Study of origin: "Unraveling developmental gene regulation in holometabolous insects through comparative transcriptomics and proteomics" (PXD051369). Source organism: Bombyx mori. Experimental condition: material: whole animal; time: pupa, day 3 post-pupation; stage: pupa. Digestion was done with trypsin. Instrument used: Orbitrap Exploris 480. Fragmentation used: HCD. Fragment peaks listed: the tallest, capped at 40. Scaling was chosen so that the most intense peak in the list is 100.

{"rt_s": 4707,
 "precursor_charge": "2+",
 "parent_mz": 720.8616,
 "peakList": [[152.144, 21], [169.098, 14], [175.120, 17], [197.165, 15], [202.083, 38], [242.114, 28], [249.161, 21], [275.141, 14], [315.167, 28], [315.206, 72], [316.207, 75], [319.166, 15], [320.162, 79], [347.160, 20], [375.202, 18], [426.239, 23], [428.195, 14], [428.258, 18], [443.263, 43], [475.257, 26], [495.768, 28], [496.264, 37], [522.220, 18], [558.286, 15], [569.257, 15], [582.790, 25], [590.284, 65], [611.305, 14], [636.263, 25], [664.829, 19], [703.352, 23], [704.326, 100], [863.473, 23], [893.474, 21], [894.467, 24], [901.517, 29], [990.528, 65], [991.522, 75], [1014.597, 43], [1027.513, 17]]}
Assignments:
320.162: b3
495.768: y9++
893.474: y8
990.528: y9
Suggested sequence: GVYMPPSITNAYK [probable, 90%]
Modifications: none; Calculated mass: 1439.7119 Da; Intensity explained: 15%; Cleavages seen: 3 of 12; Source protein: Alanine--glyoxylate aminotransferase 2, mitochondrial (A0A8R1WNA8); Position in protein: 44-56; Neutral mass: 1439.709 Da